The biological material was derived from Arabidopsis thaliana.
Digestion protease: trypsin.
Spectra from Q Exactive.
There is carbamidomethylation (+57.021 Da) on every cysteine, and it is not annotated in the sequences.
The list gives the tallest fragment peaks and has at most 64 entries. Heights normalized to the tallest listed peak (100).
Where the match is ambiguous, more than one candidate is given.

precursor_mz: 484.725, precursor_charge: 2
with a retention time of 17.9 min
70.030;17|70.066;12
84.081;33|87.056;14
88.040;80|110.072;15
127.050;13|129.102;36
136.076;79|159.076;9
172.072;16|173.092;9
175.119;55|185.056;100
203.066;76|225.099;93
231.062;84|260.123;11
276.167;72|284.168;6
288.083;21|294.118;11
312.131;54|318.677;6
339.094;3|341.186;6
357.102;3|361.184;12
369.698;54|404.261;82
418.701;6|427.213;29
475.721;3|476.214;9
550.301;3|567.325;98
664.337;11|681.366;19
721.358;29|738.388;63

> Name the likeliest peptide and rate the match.
DDGNYKTR
Probability correct: 99%
Also possible: none in contention

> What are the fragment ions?
84.081 -> Imm-K-NH3, 87.056 -> Imm-N, 88.040 -> a1+, 136.076 -> Imm-Y, 172.072 -> internal GN, 175.119 -> y1+, 203.066 -> a2+, 231.062 -> b2+, 276.167 -> y2+, 284.168 -> y4++, 288.083 -> b3+, 341.186 -> y5++, 361.184 -> y6-NH3++, 369.698 -> y6++, 404.261 -> y3+, 418.701 -> y7-NH3++, 427.213 -> y7++, 475.721 -> prec-H2O++, 476.214 -> prec-NH3++, 550.301 -> y4-NH3+, 567.325 -> y4+, 664.337 -> y5-NH3+, 681.366 -> y5+, 721.358 -> y6-NH3+, 738.388 -> y6+

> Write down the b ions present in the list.
b2 and b3.

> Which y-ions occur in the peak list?
y1, y2, y3, y4, y5, y6 and y7.

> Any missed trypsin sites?
The number of missed sites is 1: after K6.